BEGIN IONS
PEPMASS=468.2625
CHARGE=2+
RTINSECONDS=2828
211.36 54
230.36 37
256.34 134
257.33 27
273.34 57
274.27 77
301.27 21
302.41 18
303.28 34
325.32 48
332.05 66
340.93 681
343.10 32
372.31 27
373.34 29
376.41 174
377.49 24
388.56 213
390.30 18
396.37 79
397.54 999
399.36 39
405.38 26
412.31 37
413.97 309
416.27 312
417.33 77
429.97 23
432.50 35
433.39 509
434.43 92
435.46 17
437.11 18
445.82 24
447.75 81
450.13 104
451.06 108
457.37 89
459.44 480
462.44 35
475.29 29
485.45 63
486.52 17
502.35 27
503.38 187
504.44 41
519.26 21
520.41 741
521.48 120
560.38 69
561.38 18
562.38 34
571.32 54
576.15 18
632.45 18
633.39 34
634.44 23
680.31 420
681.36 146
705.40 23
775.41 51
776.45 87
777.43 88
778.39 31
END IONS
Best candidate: AAIC(+57.02)SGK(+229.16) - 99%
Chemical formula: C36[13C]4H71N10[15N]O12S
Precursor mass error: -0.5 ppm
Matched intensity: 73%
Backbone bonds with an ion: 5 of 6
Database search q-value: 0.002
Observed mass: 934.510 Da
Stretches of unproven order: none
Fragment ions:
  376.41 y1
  433.39 y2
  520.41 y3
  680.31 y4
  340.93 y4^2
  397.54 y5^2
  256.34 b3
  416.27 b4
  503.38 b5
  560.38 b6
  776.45 y5-17
  388.56 y5-18^2
  475.29 a5
  459.44 precursor-18^2
  377.49 y1+i
  417.33 b4+i
  434.43 y2+i
  504.44 b5+i
  521.48 y3+i
  561.38 b6+i
  681.36 y4+i

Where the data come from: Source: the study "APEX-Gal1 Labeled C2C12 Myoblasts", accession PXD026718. The biological material was derived from Mus musculus. Sample details: strain: C2C12; material: myoblast cells; treatment: APEX-galectin-1 proximity labeling; extract: streptavidin enrichment of biotinylated proteins. Proteins were digested with trypsin. The peptide ions were fragmented by CID; the mass spectrometer was Orbitrap Fusion. Fragment tolerance: 0.5 m/z.